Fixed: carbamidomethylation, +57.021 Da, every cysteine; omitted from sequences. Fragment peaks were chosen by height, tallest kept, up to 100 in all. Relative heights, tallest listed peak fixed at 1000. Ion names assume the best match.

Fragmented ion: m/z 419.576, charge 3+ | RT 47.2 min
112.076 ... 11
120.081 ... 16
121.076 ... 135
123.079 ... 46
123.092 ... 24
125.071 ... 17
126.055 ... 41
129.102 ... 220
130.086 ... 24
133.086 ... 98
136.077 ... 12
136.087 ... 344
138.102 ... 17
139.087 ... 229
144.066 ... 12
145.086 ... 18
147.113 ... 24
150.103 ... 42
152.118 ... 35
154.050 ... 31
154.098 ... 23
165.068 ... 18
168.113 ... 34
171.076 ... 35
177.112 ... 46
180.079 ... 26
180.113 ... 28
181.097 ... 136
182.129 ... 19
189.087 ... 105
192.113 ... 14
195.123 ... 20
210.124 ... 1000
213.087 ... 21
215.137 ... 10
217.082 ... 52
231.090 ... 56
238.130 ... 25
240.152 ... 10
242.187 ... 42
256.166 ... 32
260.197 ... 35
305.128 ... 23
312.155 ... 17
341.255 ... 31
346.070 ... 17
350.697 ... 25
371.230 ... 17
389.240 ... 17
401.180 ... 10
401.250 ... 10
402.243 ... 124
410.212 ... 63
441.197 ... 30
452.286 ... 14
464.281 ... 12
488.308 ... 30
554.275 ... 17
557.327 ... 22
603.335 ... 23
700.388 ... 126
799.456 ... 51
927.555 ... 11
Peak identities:
147.113	y1
260.197	y2
389.240	y3
195.123	y3(2+)
488.308	y4
603.335	y5
700.388	y6
350.697	y6(2+)
799.456	y7
927.555	y8
464.281	y8(2+)
217.082	b2
557.327	b5
129.102	y1-H2O
130.086	y1-NH3
242.187	y2-H2O
371.230	y3-H2O
312.155	b3-H2O
189.087	a2
Candidates:
1) SEIKVPDVELK (confidence 0.99)
PTMs: none | Elemental formula: C56H97N13O19 | Monoisotopic mass: 1255.7024 Da | Backbone bonds with an ion: 9 of 10 | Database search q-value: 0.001 | Source protein: Neuroblast differentiation-associated protein AHNAK (AHNAK, Q09666) | Protein's organism: Homo sapiens | Precursor neutral mass: 1255.706 Da

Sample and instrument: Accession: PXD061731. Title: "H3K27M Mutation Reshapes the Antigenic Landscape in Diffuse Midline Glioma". Sampled organism(s): Homo sapiens. Experimental condition: strain: BT245; material: cells; genotype: H3K27M knockout (mutant H3F3A allele disrupted); health: diffuse midline glioma, H3K27-altered; treatment: untreated; medium: tumour stem medium; extract: HLA class I immunoprecipitation (W6/32). Take into account that no protease digestion was applied to these peptides. Precursors were fragmented using HCD; instrument: Orbitrap Exploris 480.